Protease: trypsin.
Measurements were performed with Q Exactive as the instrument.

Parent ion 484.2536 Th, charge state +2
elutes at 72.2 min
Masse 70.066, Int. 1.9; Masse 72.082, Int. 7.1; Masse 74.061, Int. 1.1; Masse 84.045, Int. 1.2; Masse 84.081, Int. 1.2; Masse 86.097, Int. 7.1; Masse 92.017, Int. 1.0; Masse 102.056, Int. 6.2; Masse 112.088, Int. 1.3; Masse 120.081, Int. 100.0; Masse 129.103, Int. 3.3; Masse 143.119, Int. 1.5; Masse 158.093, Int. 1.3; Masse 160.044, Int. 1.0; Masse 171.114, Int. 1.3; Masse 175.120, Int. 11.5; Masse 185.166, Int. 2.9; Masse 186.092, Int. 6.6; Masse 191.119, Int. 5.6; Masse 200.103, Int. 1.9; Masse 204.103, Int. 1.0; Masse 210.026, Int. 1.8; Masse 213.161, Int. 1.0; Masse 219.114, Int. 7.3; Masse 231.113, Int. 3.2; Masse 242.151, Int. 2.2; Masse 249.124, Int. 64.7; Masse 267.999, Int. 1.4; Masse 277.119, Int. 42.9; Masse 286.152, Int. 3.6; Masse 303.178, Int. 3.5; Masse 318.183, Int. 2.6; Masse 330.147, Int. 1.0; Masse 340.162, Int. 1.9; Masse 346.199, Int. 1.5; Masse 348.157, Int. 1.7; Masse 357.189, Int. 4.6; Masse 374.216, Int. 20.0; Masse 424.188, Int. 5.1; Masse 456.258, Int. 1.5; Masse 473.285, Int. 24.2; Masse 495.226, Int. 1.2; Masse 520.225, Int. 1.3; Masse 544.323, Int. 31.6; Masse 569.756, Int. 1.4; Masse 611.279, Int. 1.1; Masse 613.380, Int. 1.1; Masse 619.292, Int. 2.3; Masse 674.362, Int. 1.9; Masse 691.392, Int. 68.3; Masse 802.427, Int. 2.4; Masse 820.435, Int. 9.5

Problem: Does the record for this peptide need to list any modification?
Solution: No reportable modification.

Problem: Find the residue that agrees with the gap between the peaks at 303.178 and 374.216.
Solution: The two peaks differ by 71.038; this matches alanine (A), residue mass 71.037.

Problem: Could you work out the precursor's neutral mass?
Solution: 966.493 Da, calculated as (m/z − 1.00728) × 2.

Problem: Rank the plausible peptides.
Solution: FEFAVAQR [confident]

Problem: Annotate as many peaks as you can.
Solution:
72.082,immonium V
84.045,immonium E-H2O
102.056,immonium E
112.088,immonium R-NH3
120.081,immonium F
143.119,int AV-CO
158.093,y1-NH3+
171.114,int AV
175.120,y1+
191.119,int FA-CO
200.103,int AQ
219.114,int FA
242.151,int AVA
249.124,a2+
277.119,b2+
286.152,y2-NH3+
303.178,y2+
318.183,int FAV
330.147,int EFA-H2O
346.199,y6++
348.157,int EFA
357.189,y3-NH3+
374.216,y3+
424.188,b3+
456.258,y4-NH3+
473.285,y4+
495.226,b4+
544.323,y5+
674.362,y6-NH3+
691.392,y6+
802.427,y7-H2O+
820.435,y7+

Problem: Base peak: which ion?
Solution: Assignment for m/z 120.081: immonium F, i.e. the immonium ion of phenylalanine.

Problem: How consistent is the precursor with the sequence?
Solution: The theoretical value, m/z 484.2534, yields a relative error of +0.3 ppm.